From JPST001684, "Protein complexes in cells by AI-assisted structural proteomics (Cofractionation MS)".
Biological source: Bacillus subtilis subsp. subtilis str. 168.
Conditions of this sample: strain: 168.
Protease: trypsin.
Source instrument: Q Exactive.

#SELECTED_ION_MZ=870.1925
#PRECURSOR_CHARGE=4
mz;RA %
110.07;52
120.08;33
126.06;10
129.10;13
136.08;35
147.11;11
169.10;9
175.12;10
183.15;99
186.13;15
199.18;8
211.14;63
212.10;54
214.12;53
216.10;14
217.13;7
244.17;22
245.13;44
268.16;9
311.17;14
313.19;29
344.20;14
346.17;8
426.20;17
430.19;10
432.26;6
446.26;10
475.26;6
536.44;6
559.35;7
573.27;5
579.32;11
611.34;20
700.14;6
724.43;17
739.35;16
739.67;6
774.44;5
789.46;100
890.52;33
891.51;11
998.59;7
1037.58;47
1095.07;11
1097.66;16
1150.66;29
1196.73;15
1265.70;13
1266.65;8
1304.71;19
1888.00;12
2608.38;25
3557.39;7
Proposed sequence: LPPNVDFYSASVYHSLGIDHDLFTPIFAVSR
Assignment confidence: high, 90%
Modified residues: none | Elemental formula: C163H237N39O46 | Precursor mass error: +0.1 ppm | Explained intensity: 68% | Cleavages seen: 11 of 30 | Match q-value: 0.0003 | Protein: Citrate synthase 2 (citZ, P39120) | Position in protein: 303-333 | Neutral mass: 3476.741 Da | Order not shown by the fragments: L1-P2, P3-Y8, S9-H14, S15-H20, P25-I26, A28-S30
Matched peaks: y1 = 175.12; y4 = 432.26; y5 = 579.32; y7 = 789.46; y8 = 890.52; y9 = 1037.58; y10 = 1150.66; y11 = 1265.70; y17 = 1888.00; y23^2+ = 1266.65; b2 = 211.14; y2-NH3 = 245.13; y3-NH3 = 344.20; a2 = 183.15; internal-NV-CO = 186.13; internal-PN = 212.10; internal-NV = 214.12; internal-PNV = 311.17; internal-FTP = 346.17; internal-PNVD = 426.20; imm. H = 110.07; imm. F = 120.08; imm. Y = 136.08